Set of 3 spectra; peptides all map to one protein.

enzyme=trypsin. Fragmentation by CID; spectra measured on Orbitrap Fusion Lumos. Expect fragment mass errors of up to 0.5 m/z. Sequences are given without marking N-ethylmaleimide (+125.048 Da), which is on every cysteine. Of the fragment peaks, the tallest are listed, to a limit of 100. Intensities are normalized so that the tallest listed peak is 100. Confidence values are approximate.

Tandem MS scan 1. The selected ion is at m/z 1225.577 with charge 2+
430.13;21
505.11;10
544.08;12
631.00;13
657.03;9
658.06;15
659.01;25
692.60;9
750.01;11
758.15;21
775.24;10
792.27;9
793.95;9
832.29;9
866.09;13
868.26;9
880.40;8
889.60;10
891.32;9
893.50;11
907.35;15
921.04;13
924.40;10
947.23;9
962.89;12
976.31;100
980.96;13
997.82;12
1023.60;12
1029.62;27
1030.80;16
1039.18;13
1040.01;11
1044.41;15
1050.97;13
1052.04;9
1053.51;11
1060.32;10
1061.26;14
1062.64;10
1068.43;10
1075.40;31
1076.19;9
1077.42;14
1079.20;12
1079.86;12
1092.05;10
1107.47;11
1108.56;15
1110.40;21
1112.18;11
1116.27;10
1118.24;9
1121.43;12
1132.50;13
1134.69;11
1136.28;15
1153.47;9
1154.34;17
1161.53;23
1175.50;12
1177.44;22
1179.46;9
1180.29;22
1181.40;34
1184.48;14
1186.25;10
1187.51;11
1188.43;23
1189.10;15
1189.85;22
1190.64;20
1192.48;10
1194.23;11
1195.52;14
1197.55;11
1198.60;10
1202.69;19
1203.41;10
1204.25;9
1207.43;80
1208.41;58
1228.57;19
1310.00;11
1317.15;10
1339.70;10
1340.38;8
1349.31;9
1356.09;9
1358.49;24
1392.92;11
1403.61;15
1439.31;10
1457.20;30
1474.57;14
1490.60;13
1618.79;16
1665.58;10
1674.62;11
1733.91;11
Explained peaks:
430.13  y4
544.08  y5 +N
657.03  y6 +L
758.15  y7 +T
976.31  y9 +SM
1075.40  y10 +V
1188.43  y11 +L
1403.61  y13 +SQ
1490.60  y14 +S
1618.79  y15 +Q
1161.53  y21++
832.29  b7
1474.57  b13
1116.27  b10-H2O
1674.62  b15-H2O
Sequences that fit:
1. QSSVSCDQSSQLVSMTLNPVSK | 99%

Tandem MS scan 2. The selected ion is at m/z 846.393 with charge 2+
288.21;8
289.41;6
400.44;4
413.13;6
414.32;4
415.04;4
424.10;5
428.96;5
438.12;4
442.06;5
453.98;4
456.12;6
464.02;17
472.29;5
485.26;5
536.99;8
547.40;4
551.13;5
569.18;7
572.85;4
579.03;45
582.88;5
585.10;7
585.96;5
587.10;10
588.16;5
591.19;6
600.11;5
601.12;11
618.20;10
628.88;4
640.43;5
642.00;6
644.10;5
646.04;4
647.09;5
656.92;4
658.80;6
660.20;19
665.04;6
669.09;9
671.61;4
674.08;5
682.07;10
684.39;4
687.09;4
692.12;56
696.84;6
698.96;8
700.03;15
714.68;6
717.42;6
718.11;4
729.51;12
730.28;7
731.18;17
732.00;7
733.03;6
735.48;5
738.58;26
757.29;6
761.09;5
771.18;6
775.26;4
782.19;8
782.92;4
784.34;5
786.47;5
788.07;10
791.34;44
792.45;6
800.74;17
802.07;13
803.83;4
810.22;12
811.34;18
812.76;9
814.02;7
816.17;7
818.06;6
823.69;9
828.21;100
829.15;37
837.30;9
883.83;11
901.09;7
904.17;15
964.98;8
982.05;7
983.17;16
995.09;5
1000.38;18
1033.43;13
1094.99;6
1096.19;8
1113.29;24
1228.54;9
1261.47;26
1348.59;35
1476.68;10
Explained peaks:
464.02  y4
579.03  y5 +D
692.12  y6 +I
791.34  y7 +V
904.17  y8 +L
1033.43  y9 +E
1261.47  y10 +C
1348.59  y11 +S
1476.68  y12 +Q
738.58  y12++
788.07  b6
901.09  b7 +L
1000.38  b8 +V
1113.29  b9 +I
1228.54  b10 +D
413.13  b4-H2O
642.00  b5-NH3
771.18  b6-NH3
983.17  b8-NH3
837.30  precursor-H2O++
792.45  y7 isotope
Sequences that fit:
1. TNQSCELVIDSTEK | 99%

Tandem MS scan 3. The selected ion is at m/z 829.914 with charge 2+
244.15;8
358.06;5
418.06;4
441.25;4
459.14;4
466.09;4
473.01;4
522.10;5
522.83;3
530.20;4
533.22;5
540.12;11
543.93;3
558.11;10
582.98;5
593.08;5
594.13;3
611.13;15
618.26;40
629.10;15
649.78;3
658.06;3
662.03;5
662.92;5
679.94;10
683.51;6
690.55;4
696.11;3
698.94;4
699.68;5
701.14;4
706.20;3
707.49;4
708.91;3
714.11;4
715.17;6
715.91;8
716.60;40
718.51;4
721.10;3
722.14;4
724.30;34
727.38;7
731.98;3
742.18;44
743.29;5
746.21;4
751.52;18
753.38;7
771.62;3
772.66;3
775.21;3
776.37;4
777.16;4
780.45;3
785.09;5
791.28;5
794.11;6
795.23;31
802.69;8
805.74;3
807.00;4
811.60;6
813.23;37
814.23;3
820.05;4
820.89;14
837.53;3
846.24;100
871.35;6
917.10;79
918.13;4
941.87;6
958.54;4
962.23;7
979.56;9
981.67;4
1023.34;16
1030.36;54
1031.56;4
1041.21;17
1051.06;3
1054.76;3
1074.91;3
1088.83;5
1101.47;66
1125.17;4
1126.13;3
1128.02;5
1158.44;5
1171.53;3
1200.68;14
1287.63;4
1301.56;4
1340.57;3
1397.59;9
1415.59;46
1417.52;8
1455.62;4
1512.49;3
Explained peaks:
244.15  y2 +PK
358.06  y3 +N
618.26  y5 +PY
846.24  y6 +C
917.10  y7 +A
1030.36  y8 +I
1101.47  y9 +A
1200.68  y10 +V
1287.63  y11 +S
751.52  y14++ +TGG
459.14  b6
558.11  b7 +V
629.10  b8 +A
742.18  b9 +I
813.23  b10 +A
1041.21  b11 +C
1301.56  b13 +PY
1415.59  b14 +N
1512.49  b15 +P
540.12  b7-H2O
611.13  b8-H2O
724.30  b9-H2O
795.23  b10-H2O
1023.34  b11-H2O
1397.59  b14-H2O
530.20  a7
820.89  precursor-H2O++
743.29  b9 isotope
814.23  b10 isotope
918.13  y7 isotope
1031.56  y8 isotope
Sequences that fit:
1. GVTGGSVAIACPYNPK | 99%

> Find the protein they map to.
Polymeric immunoglobulin receptor (Pigr, O70570).

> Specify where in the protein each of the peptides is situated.
TNQSCELVIDSTEK (169-182), GVTGGSVAIACPYNPK (360-375), QSSVSCDQSSQLVSMTLNPVSK (517-538).

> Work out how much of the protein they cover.
Coverage = 52/771 residues = 7%.